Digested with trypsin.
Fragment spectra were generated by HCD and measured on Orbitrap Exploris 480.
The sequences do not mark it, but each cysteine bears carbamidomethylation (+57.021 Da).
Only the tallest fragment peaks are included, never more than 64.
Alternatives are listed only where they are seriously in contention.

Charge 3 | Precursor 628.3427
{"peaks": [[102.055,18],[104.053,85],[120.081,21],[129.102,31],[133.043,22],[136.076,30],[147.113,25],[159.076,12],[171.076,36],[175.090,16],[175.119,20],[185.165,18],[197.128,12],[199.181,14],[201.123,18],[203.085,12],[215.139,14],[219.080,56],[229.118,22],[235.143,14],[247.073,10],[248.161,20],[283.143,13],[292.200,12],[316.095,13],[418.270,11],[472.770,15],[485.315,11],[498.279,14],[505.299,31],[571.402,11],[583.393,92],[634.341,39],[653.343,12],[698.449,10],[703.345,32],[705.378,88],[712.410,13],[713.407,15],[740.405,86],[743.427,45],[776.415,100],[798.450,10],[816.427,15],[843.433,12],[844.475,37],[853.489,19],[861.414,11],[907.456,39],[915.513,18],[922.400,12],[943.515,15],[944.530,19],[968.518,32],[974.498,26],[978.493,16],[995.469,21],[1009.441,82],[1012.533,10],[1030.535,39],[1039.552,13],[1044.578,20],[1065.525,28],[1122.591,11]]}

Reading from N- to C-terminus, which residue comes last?
That is arginine (R).

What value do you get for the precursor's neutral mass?
1882.006 Da, which is the difference m/z − 1.00728 multiplied by 3.

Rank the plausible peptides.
{"RNNIEIIDATCPVVLR": 0.99}

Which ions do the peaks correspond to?
102.055  imm. E
133.043  imm. C(cam)
175.119  y1
292.200  y5²⁺
498.279  b4
583.393  y5
712.410  a6
740.405  b6
743.427  y6
844.475  y7
853.489  b7
915.513  y8
968.518  b8
1012.533  y9-H2O
1030.535  y9
1039.552  b9
1122.591  b10-H2O

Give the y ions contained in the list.
y1, y5, y6, y7, y8 and y9.

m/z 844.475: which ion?
The identity of the m/z 844.475 peak is y7: the last 7 residues (TCPVVLR), charge 1+.